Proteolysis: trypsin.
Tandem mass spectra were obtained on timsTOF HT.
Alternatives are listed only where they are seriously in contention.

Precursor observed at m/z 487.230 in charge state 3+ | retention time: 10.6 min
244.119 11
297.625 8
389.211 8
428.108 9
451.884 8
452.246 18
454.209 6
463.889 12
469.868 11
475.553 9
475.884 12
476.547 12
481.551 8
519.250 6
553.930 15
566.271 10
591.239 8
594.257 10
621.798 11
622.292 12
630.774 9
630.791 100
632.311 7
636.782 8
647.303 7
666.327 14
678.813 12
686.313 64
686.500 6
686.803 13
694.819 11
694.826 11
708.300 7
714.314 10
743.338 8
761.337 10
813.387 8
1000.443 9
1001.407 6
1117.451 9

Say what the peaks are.
* 389.21 = y3
* 647.30 = y5
* 566.27 = y9++
* 630.79 = y10++
* 694.83 = y11++
* 714.31 = b6
* 813.39 = b7
* 621.80 = y10-H2O++
* 622.29 = y10-NH3++
* 686.31 = y11-NH3++
* 481.55 = precursor-NH3+++

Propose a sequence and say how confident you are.
1) AQENRDVEEQNK, very strong

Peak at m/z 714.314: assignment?
The ion b6 gives the peak at m/z 714.314; it corresponds to the first 6 residues (AQENRD), charge 1+.